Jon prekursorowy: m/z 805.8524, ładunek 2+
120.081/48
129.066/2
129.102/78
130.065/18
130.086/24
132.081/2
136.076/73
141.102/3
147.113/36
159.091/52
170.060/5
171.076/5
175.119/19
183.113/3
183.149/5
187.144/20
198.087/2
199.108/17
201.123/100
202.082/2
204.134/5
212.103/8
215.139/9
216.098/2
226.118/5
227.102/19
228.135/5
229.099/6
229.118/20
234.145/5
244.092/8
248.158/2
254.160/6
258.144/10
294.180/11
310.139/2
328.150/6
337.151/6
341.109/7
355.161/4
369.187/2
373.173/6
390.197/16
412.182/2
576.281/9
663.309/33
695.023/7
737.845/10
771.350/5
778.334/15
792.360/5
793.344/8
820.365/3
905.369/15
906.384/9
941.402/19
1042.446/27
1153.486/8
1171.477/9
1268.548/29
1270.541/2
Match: DLNPETYDSWNEK
How sure: confident
Other candidates: nothing close
Modified residues: none; Chemical formula: C70H99N17O27; Calculated monoisotopic mass: 1609.6896 Da; Mass error: +0.4 ppm; Explained intensity: 70%; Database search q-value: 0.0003; Taxon: Arabidopsis thaliana; Residues whose order the peaks leave open: D1-L2, N11-E12
Fragment ions:
120.081/48 ?
129.066/2 ?
129.102/78 y1-H2O
130.065/18 ?
130.086/24 y1-NH3
132.081/2 ?
136.076/73 immonium Y
141.102/3 ?
147.113/36 y1
159.091/52 immonium W
170.060/5 ?
171.076/5 ?
175.119/19 ?
183.113/3 ?
183.149/5 ?
187.144/20 ?
198.087/2 ?
199.108/17 int. PE-CO
201.123/100 a2
202.082/2 ?
204.134/5 ?
212.103/8 int. NP
215.139/9 ?
216.098/2 int. NE-CO
226.118/5 ?
227.102/19 int. PE
228.135/5 int. LN
229.099/6 ?
229.118/20 b2
234.145/5 ?
244.092/8 int. NE
248.158/2 ?
254.160/6 ?
258.144/10 y2-H2O
294.180/11 ?
310.139/2 int. PET-H2O
328.150/6 int. PET
337.151/6 ?
341.109/7 ?
355.161/4 ?
369.187/2 ?
373.173/6 y3-NH3
390.197/16 y3
412.182/2 ?
576.281/9 y4
663.309/33 y5
695.023/7 ?
737.845/10 ?
771.350/5 ?
778.334/15 y6
792.360/5 ?
793.344/8 ?
820.365/3 ?
905.369/15 ?
906.384/9 ?
941.402/19 y7
1042.446/27 y8
1153.486/8 y9-H2O
1171.477/9 y9
1268.548/29 y10
1270.541/2 ?

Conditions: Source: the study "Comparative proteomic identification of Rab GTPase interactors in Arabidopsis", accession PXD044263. The sample comes from Arabidopsis thaliana. Conditions of this sample: strain: Col-0; material: roots; treatment: naphthyl acetic acid; dose: 5 µM; time: 3 days after treatment (17 days growth); medium: 0.3x Murashige and Skoog, 1% sucrose, liquid; extract: anti-GFP co-immunoprecipitation of crosslinked microsomes. Cleavage enzyme: trypsin. Mass spectrometer: Q Exactive.